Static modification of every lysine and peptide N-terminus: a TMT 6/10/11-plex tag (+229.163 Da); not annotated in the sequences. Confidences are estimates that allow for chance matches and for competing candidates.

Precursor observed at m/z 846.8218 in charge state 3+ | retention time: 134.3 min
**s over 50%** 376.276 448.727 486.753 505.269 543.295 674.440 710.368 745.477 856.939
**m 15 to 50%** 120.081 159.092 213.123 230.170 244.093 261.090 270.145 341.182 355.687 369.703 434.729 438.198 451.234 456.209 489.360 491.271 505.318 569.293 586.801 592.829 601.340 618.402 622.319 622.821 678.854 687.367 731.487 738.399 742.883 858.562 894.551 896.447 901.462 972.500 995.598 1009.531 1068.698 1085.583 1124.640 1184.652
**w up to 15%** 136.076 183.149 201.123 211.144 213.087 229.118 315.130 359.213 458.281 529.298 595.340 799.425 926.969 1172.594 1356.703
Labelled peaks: 376.28 is y1, 489.36 is y2, 674.44 is y4, 745.48 is y5, 858.56 is y6, 1068.70 is y8, 359.21 is b1, 458.28 is b2, 595.34 is b3, 710.37 is b4, 355.69 is b4++, 896.45 is b5, 448.73 is b5++, 1009.53 is b6, 505.27 is b6++, 1172.59 is b7, 586.80 is b7++, 622.32 is b8++, 136.08 is imm. Y, 159.09 is imm. W, 230.17 is whole tag, 622.82 is b8++ isotope
Hits: {"EVHDWLYAINPLLAGQIK": "confident"}
Theoretical neutral mass: 2537.4412 Da
Mass error: +0.9 ppm
Share of listed intensity explained: 39%
Bonds covered: 14 of 17
Protein: Kinesin-like protein unc-104 (unc-104, A1ZAJ2)
Location: 1622-1639
Residues whose order the peaks leave open: I9-N10, P11-L12, G15-Q16

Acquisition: Biological source: Drosophila melanogaster. Experimental condition: run type: fraction series; strain: w1118; material: thorax (skeletal muscle), male; mixed conditions: age 1 week and 8 weeks; fraction: 13. Digestion: trypsin. Measured on Orbitrap Fusion (HCD).